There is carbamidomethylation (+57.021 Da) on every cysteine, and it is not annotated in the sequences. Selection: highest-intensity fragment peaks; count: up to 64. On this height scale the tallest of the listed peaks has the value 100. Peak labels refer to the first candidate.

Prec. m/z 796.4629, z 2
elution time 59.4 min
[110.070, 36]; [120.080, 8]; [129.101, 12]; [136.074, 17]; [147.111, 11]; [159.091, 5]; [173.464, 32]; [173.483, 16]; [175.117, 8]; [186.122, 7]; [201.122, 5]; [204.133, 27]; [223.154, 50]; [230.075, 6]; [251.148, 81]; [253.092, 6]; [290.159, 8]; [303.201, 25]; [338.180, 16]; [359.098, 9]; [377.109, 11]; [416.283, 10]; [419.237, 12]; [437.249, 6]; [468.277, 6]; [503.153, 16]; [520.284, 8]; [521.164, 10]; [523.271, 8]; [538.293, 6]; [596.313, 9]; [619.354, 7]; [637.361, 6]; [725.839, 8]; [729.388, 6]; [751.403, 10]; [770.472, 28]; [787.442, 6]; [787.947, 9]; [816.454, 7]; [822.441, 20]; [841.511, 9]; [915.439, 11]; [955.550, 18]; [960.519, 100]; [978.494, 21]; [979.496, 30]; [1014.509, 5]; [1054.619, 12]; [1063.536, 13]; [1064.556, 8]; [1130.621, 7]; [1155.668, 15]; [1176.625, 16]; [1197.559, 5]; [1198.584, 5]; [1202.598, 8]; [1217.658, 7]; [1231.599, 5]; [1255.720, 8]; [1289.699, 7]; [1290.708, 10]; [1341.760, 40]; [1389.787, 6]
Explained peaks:
110.070 imm(H)
129.101 y1-H2O
147.111 y1
186.122 y2-H2O
201.122 int. LS
204.133 y2
223.154 a2
251.148 b2
303.201 y3
338.180 b3
416.283 y4
419.237 b4-H2O
437.249 b4
468.277 int. PSGLI
520.284 b5-H2O
523.271 b11-H2O++
538.293 b5
619.354 b6-H2O
637.361 b6
751.403 b7
770.472 y8
787.442 precursor-H2O++
787.947 precursor-NH3++
822.441 b8
841.511 y9
955.550 y10
1054.619 y11
1063.536 b11
1155.668 y12
1176.625 b12
1289.699 b13
1290.708 b13 isotope
1341.760 y14
Best hit: HLSVTVNAPSGLIVGK
ID confidence: confident, 99%
Could also be: none
Calculated monoisotopic mass: 1590.9093 Da
Precursor mass error: +1.2 ppm
Cleavages seen: 12 of 15
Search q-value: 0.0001
Precursor neutral mass: 1590.911 Da
Residues the ladder does not order: H1-L2, P9-G11

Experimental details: The sample under study is from Labeo rohita. The sample: material: intestine tissue; treatment: vehicle (PBS injection); time: 48 hours post infection. For digestion, trypsin was used. Setup: Orbitrap Fusion, HCD.